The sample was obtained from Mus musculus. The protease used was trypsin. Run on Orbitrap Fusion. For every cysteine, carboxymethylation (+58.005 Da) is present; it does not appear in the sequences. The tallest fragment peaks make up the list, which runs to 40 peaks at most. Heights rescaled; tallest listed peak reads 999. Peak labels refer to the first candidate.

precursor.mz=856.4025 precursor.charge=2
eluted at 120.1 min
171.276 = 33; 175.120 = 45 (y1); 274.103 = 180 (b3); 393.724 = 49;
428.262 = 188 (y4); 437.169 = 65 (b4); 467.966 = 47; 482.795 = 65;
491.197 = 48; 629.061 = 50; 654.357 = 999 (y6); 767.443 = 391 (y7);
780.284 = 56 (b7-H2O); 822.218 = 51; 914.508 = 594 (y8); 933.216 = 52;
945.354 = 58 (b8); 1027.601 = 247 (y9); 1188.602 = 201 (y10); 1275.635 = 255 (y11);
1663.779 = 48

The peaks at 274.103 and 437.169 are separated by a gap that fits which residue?
The residue mass of tyrosine (Y) is 163.063, which matches the gap of 163.066.

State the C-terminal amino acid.
R (arginine).

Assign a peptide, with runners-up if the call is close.
SGEYSCIFLPEPVGR (99%)

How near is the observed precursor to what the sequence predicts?
Calculation gives m/z 856.4034, hence an error of -1.1 ppm.

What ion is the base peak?
You are looking at y6 at m/z 654.357, which corresponds to the last 6 residues (PEPVGR), charge 1+.